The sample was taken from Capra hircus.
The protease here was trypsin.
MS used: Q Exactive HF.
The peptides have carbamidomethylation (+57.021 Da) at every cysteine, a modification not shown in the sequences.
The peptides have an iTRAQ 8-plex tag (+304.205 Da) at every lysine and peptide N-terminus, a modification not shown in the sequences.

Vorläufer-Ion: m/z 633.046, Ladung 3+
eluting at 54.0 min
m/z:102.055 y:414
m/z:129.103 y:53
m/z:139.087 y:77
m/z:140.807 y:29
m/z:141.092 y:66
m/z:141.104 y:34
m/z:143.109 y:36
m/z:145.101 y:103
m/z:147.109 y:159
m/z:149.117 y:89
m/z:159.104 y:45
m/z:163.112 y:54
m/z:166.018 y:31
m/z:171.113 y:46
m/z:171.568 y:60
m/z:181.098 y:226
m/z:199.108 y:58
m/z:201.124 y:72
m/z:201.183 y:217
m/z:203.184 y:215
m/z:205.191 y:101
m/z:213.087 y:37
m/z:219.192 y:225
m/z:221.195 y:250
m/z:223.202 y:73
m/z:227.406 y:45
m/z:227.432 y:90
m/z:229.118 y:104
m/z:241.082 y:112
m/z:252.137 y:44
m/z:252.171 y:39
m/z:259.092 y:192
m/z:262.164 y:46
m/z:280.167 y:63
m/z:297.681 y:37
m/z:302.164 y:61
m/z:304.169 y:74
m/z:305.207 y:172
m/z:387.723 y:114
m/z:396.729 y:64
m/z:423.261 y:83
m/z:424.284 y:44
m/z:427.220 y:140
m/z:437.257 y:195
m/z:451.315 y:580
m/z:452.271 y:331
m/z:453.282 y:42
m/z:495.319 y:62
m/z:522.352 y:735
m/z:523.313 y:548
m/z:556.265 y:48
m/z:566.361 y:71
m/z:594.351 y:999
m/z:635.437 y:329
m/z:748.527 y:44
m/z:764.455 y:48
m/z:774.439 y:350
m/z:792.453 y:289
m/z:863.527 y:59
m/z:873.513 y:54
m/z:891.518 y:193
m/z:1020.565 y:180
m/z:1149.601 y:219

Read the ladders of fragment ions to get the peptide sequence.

For the precursor at m/z 633.046 in charge state 3+, the neutral mass is 1896.116 Da.

From the C-terminus, the y series, with water plus one proton (19.018) as its origin:
y1 451.315: +432.297 = K(+304.21)
y2 522.352: +71.037 = A
y3 635.437: +113.085 = L/I
y4 748.527: +113.090 = L/I
Gap between the last y ion and the whole peptide (MH+): 1148.60 = unidentified residues

We read the b series from the N-terminus, starting from a proton (1.007):
b2 523.313: +522.306 = a gap that may be A + F, after taking off the terminal +304.21 (this step gives no order)
b3 594.351: +71.038 = A
b5 792.453: +198.102 = a gap that may be P + T (this step gives no order)
b6 891.518: +99.065 = V
b7 1020.565: +129.047 = E
b8 1149.601: +129.036 = E

Result: (522.306 Da)A(198.102 Da)VEELLAK, incomplete where a mass is shown. Each L may be isoleucine.

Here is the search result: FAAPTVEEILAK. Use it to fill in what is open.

[iTRAQ8plex]-FA accounts for the 522.306 gap (calc. 522.311).
PT accounts for the 198.102 gap (calc. 198.100).
Whole peptide: calculated 1896.118 Da, measured 1896.116.

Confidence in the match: very high, 99%
Fragment annotation:
451.315  y1
522.352  y2
635.437  y3
748.527  y4
523.313  b2
594.351  b3
792.453  b5
891.518  b6
1020.565  b7
1149.601  b8
774.439  b5-18
873.513  b6-18
424.284  a1
495.319  a2
566.361  a3
764.455  a5
863.527  a6
171.113  internal PT-28
181.098  internal PT-18
199.108  internal PT
201.124  internal TV
229.118  internal VE
241.082  internal EE-18
259.092  internal EE
102.055  Imm-E